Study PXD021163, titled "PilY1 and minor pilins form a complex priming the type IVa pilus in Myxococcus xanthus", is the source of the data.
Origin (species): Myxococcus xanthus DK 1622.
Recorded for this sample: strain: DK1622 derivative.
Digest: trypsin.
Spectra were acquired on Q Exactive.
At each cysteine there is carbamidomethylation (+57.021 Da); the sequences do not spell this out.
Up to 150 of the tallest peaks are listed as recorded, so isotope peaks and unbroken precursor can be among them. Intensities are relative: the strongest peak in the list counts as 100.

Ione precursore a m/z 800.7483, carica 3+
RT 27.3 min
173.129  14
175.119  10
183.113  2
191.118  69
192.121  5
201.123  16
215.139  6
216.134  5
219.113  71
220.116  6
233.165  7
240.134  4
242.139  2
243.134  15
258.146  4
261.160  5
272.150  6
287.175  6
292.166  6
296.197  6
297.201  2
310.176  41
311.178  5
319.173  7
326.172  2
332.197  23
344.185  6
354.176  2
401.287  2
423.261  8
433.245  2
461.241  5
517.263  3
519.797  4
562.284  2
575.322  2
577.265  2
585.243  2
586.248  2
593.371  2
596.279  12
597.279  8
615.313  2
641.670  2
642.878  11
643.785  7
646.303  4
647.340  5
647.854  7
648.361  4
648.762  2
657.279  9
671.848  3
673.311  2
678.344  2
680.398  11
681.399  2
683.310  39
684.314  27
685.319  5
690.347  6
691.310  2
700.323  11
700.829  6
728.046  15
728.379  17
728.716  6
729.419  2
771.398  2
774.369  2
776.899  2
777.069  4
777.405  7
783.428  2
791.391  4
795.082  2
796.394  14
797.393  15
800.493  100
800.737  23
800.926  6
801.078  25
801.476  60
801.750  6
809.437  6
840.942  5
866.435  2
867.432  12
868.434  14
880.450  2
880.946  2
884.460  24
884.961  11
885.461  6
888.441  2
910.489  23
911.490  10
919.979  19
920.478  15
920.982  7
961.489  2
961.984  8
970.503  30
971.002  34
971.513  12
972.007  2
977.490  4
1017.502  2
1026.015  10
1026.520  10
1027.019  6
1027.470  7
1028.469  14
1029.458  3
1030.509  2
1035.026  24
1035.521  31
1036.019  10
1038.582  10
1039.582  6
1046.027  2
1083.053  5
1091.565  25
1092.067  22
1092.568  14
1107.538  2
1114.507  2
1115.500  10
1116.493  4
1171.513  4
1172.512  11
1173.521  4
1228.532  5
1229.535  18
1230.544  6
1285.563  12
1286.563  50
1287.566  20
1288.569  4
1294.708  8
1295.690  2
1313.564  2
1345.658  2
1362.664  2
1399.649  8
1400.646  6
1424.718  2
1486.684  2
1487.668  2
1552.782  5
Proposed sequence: AFLETASKEEGAQKTESGLIYK
Confidence in the match: almost certain
Modified residues: none | Precursor error: +0.4 ppm | Precursor neutral mass: 2399.223 Da
Marked peaks:
- a2, 191.118
- a2+i, 192.121
- internal LE-CO, 215.139
- internal SK, 216.134
- b2, 219.113
- b2+i, 220.116
- internal FL-CO, 233.165
- internal KE-H2O, 240.134
- internal LE, 243.134
- internal KE, 258.146
- internal FL, 261.160
- y2-H2O, 292.166
- y2, 310.176
- y2+i, 311.178
- b3, 332.197
- y3, 423.261
- a4, 433.245
- b4, 461.241
- y9²⁺, 519.797
- b5, 562.284
- y5, 593.371
- b6-H2O, 615.313
- y12²⁺, 647.854
- y12²⁺+i, 648.361
- b13-NH3²⁺, 673.311
- y6, 680.398
- y6+i, 681.399
- y19³⁺, 690.347
- y20³⁺, 728.046
- y20³⁺+i, 728.379
- y20³⁺+2i, 728.716
- y14²⁺, 776.899
- y21³⁺, 777.069
- y21³⁺+i, 777.405
- parent-NH3³⁺, 795.082
- b15²⁺, 796.394
- y7, 809.437
- y15²⁺, 840.942
- y16²⁺, 884.460
- y16²⁺+i, 884.961
- y16²⁺+2i, 885.461
- y8, 910.489
- y8+i, 911.490
- y17²⁺, 919.979
- y17²⁺+i, 920.478
- y17²⁺+2i, 920.982
- y18-H2O²⁺, 961.489
- y18-NH3²⁺, 961.984
- y18²⁺, 970.503
- y18²⁺+i, 971.002
- b9, 977.490
- y19-H2O²⁺, 1026.015
- y19-H2O²⁺+i, 1026.520
- y19-H2O²⁺+2i, 1027.019
- y19²⁺, 1035.026
- y19²⁺+i, 1035.521
- y19²⁺+2i, 1036.019
- y9, 1038.582
- y9+i, 1039.582
- b20²⁺, 1046.027
- y20-NH3²⁺, 1083.053
- y20²⁺, 1091.565
- y20²⁺+i, 1092.067
- y20²⁺+2i, 1092.568
- y12, 1294.708
- b13, 1362.664
- y14, 1552.782